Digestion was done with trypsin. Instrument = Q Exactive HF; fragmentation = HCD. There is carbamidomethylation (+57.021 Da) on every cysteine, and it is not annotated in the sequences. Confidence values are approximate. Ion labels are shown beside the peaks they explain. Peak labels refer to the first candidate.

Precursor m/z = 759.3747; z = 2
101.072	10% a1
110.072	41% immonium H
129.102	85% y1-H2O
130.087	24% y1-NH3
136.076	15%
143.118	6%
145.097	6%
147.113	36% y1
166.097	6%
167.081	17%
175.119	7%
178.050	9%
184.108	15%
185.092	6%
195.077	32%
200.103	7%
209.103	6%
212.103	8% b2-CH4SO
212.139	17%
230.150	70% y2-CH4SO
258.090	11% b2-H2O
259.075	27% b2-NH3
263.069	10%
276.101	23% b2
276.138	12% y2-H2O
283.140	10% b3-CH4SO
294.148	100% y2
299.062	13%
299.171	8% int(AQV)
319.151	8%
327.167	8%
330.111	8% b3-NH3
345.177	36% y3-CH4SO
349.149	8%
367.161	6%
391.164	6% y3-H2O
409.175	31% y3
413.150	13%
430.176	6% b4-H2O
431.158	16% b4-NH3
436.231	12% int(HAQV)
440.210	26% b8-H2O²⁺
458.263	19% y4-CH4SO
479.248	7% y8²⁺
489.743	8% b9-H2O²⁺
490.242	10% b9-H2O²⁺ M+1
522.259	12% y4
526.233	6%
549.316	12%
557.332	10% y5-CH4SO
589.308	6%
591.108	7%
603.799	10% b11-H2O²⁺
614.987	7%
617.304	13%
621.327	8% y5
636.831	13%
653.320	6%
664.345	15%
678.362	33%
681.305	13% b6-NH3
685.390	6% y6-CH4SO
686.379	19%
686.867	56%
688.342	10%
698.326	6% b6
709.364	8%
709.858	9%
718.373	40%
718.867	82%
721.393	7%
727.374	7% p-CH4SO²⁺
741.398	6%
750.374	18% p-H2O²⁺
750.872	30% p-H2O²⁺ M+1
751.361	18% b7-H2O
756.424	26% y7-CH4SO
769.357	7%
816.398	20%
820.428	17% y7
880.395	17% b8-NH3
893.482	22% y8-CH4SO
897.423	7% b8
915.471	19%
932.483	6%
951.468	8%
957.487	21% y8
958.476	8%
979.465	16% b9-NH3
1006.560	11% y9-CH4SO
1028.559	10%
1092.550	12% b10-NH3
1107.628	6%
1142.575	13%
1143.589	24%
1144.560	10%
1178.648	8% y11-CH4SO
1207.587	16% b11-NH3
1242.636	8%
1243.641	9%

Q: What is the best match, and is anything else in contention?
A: QM(ox)ATLHAQVIDM(ox)K
Assignment confidence: secure